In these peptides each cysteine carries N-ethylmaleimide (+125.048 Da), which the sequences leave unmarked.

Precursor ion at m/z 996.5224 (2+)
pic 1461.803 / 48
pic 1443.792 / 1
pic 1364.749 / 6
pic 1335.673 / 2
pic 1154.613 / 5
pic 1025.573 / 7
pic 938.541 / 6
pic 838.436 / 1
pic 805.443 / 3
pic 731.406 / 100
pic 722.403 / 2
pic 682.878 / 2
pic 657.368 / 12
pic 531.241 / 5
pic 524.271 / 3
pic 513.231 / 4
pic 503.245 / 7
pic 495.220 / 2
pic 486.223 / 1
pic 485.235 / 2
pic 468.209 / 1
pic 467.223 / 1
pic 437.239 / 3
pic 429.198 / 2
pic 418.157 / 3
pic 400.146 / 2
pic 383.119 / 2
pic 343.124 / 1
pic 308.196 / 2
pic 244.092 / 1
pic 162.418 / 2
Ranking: {"SSGEGIPPIESPAIPSNLAR": "probable"}
Formula: C86H142N24O30 | Calculated mass: 1991.0324 Da | Matched intensity: 94% | Bond coverage: 7 of 19 | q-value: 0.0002 | Observed mass: 1991.030 Da | Order taken from the database: S1-G5, P8-I9, P12-I14, P15-R20
Fragment ions: {"y6": 657.368, "y9": 938.541, "y10": 1025.573, "y11": 1154.613, "y13": 1364.749, "y13^2+": 682.878, "y14": 1461.803, "y14^2+": 731.406, "b5": 418.157, "b6": 531.241, "b9": 838.436, "b14": 1335.673, "y14-18": 1443.792, "y14-18^2+": 722.403, "b4-18": 343.124, "b5-18": 400.146, "b6-18": 513.231, "a6": 503.245, "int GEG": 244.092, "int IPP": 308.196, "int PPIE": 437.239, "int PPIES": 524.271}

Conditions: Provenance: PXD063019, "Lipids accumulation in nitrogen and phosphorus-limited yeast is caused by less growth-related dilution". Species listed for the study: Yarrowia lipolytica and Rhodotorula toruloides. Sample details: strain: IFO0880; material: cells; method: label-free data-dependent acquisition, Orbitrap Fusion Lumos. Proteins were cut into peptides with trypsin. Fragmentation | HCD.